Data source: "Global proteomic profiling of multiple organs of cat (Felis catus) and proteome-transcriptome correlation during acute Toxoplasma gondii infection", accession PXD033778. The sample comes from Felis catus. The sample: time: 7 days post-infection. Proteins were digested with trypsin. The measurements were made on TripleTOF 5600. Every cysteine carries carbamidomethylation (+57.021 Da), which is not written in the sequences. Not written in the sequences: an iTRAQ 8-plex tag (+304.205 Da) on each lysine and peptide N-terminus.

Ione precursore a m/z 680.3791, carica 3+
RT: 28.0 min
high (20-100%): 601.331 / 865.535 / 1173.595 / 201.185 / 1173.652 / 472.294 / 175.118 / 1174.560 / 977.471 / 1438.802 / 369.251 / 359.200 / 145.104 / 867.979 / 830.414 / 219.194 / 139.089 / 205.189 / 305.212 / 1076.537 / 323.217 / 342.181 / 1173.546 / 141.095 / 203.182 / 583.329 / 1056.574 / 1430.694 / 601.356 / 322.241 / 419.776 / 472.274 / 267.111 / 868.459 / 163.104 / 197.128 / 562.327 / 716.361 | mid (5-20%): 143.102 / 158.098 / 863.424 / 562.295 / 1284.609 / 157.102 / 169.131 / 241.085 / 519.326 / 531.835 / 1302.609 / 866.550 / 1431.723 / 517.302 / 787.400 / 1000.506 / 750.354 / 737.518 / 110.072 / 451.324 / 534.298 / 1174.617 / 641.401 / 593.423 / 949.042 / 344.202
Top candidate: KEPVFNDELPSR
Confidence in the match: almost certain, 99%
PTMs: only the fixed ones | Chemical formula: C77[13C]14H147N23[15N]2O27 | Monoisotopic mass: 2038.1309 Da | Bonds covered: 10 of 11 | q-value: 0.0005 | Protein's organism: Felis catus | Residues whose order the peaks leave open: P10-S11
Fragment assignments: 175.118 [y1], 305.212 [cleaved tag], 342.181 [y3-NH3], 359.200 [y3], 472.294 [y4], 531.835 [b4^2+], 583.329 [y5-H2O], 601.331 [y5], 716.361 [y6], 737.518 [b1], 830.414 [y7], 866.550 [b2], 977.471 [y8], 1076.537 [y9], 1173.595 [y10], 1284.609 [y11-H2O], 1302.609 [y11], 1438.802 [b7]